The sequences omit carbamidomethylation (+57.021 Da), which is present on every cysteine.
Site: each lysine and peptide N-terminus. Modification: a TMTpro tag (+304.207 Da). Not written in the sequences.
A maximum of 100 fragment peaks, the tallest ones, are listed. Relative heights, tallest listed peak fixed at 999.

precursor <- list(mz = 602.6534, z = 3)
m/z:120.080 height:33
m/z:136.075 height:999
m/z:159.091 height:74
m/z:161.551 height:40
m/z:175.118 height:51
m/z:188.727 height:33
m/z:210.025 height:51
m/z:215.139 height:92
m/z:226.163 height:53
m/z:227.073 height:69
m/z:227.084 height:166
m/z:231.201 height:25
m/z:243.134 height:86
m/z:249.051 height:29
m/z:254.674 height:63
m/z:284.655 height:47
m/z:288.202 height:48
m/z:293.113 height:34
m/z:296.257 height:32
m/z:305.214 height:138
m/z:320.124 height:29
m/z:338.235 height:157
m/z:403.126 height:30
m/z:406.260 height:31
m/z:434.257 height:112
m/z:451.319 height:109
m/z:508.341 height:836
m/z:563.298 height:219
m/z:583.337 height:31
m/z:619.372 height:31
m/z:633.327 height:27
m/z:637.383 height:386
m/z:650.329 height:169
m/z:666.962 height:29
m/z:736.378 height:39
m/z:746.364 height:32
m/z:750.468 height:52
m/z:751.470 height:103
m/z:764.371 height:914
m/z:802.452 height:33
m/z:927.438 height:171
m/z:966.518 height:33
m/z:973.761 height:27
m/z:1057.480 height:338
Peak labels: 136.08 (imm. Y) | 215.14 (int(EL-CO)) | 226.16 (y1++) | 243.13 (int(EL)) | 254.67 (y2++) | 293.11 (int(YE)) | 305.21 (tag ion) | 406.26 (a1) | 434.26 (b1) | 451.32 (y1) | 508.34 (y2) | 563.30 (b2) | 619.37 (y3-H2O) | 637.38 (y3) | 650.33 (b3) | 736.38 (a4) | 746.36 (b4-H2O) | 750.47 (y4) | 764.37 (b4) | 927.44 (b5)
Peptide matches:
#1 EESNYELEGK: confident
Modifications: only the fixed ones; Formula: C66[13C]14H126N14[15N]4O28; Monoisotopic mass: 1804.9340 Da; Mass error: +2.4 ppm; Bonds covered: 9 of 9; Specificity: one end was not made by the enzyme; Order taken from the database: none

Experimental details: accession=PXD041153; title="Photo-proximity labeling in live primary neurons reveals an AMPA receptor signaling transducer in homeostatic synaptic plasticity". Sample species: Rattus norvegicus. Photo-proximity labeling with antibody-conjugated flavin photocatalysts was used in live primary rat neurons to biotinylate and recover proteins near the GluA1 subunit of AMPA receptors. Enriched proteins were quantified by TMT multiplexed proteomics to find interactors, leading to a calcium sensor involved in homeostatic plasticity. Conditions of this sample: material: primary neurons. For digestion, trypsin was used. The mass spectrometer used for acquisition was Orbitrap Exploris 480. Fragment m/z values are singly charged equivalents where a charge could be assigned, and as recorded otherwise.